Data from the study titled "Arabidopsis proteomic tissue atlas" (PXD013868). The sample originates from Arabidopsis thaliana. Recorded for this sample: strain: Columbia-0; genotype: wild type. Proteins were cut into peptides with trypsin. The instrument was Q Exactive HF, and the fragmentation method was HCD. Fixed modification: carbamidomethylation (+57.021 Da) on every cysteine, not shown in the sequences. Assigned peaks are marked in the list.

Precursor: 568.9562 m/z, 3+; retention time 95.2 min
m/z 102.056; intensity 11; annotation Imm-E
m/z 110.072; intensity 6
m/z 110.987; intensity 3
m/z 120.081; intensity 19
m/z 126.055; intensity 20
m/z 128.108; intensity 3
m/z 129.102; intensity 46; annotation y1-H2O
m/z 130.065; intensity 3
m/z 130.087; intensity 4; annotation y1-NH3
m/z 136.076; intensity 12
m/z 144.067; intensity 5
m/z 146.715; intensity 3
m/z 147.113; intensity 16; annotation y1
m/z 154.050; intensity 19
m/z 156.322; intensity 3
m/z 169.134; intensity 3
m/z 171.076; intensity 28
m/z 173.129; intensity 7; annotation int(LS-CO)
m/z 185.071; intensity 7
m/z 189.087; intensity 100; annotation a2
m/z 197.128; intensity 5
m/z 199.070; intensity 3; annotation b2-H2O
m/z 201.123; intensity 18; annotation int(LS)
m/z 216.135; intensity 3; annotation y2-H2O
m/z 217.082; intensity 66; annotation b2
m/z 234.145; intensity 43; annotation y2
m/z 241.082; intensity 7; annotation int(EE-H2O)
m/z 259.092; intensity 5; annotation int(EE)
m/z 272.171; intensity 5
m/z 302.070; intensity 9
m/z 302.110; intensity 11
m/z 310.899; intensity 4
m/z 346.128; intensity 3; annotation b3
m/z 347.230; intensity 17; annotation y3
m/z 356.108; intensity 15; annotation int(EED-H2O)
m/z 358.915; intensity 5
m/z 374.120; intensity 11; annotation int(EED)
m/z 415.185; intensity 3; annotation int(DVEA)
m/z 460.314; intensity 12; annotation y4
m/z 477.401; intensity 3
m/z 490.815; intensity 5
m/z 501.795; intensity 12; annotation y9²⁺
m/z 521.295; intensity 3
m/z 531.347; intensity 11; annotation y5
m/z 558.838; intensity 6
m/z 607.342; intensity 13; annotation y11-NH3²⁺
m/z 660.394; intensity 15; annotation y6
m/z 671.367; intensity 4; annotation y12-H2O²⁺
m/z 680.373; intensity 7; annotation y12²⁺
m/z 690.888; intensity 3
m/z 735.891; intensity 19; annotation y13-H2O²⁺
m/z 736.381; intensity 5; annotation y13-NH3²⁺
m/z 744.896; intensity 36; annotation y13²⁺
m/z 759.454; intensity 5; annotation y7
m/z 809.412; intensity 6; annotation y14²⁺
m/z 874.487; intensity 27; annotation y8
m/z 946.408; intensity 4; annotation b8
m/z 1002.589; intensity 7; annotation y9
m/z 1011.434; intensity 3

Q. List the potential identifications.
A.
#1 SEEEDLKDVEALLSK (0.99)

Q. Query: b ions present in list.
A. b2, b3 and b8.

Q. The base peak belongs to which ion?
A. The signal at m/z 189.087 corresponds to a2, namely the first 2 residues (SE), charge 1+, minus CO.

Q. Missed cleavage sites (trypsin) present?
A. After K7; 1 in total.

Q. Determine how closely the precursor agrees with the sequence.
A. Error in ppm: +0.1 (calculated m/z 568.9561).